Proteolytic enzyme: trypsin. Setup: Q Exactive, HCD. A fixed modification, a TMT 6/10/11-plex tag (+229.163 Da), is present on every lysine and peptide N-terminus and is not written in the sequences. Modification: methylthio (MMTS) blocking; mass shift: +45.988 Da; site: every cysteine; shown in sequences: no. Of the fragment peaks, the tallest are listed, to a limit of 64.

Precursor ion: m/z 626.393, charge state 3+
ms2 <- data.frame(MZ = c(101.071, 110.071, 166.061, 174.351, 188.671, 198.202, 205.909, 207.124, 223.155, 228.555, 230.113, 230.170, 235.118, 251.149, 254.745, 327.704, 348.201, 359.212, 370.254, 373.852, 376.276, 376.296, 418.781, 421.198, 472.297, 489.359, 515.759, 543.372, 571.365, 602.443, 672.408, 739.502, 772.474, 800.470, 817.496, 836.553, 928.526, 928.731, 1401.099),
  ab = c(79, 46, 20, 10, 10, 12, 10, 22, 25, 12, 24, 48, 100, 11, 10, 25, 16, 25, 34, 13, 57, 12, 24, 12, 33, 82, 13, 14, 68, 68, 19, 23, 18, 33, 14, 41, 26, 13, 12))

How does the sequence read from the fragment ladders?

The precursor ion (m/z 626.393, charge 3+) has a neutral mass of 1876.157 Da.

Start at 19.018 (water plus a proton) and follow the y series from the C-terminus:
y1 376.276: +357.258 = K(+229.16)
y2 489.359: +113.083 = L/I
y3 602.443: +113.084 = L/I
y4 739.502: +137.059 = H
y5 836.553: +97.051 = P
Final y -> MH+: 1040.61 = unidentified residues

b series from the N-terminal end, starting value H+ (1.007):
b1 359.212: +358.205 = E with the terminal +229.16
b2 472.297: +113.085 = L/I
b3 571.365: +99.068 = V
b4 672.408: +101.043 = T
b5 800.470: +128.062 = Q
b6 928.526: +128.056 = Q

b 928.526 plus y 836.553 differs from the neutral mass plus two protons by 113.09 = L/I

The matched sequence, ELVTQQLPHLLK, has a theoretical mass of 1876.155 Da. Note that the steps do not separate L from I.

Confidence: very high
Labelled peaks:
101.07: Q immonium
110.07: H immonium
207.12: internal-PH-CO
223.16: internal-HL-CO
230.11: internal-TQ
230.17: tag ion
235.12: internal-PH
251.15: internal-HL
348.20: internal-LPH
359.21: b1
370.25: y4^2+
376.28: y1
418.78: y5^2+
472.30: b2
489.36: y2
543.37: a3
571.37: b3
602.44: y3
672.41: b4
739.50: y4
772.47: a5
800.47: b5
836.55: y5
928.53: b6